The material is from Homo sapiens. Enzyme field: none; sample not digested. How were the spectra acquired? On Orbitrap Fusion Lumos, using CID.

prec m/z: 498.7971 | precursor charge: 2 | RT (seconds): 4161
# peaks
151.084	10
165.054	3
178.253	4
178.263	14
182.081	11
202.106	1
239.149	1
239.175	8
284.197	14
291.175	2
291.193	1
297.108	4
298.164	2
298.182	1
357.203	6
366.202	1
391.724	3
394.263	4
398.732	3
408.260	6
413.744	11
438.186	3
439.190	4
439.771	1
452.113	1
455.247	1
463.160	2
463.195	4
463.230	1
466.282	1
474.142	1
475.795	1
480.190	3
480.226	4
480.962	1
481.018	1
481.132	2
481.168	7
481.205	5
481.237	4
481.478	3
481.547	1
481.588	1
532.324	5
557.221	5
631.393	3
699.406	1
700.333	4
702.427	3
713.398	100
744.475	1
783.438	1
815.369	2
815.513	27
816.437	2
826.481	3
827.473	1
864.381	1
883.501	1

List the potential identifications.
{"LGIPLHLAY": "almost certain"}

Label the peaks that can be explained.
182.081  y1
284.197  b3
357.203  y6(2+)
366.202  y3
408.260  b8(2+)
413.744  y7(2+)
532.324  internal PLHLA
631.393  b6
713.398  y6
744.475  b7
815.513  b8
826.481  y7
883.501  y8

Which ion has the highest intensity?
The signal at m/z 713.398 corresponds to y6, namely the last 6 residues (PLHLAY), charge 1+.

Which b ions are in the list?
b3, b6, b7 and b8.

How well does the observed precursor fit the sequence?
Theoretical m/z 498.7975; mass error -0.8 ppm.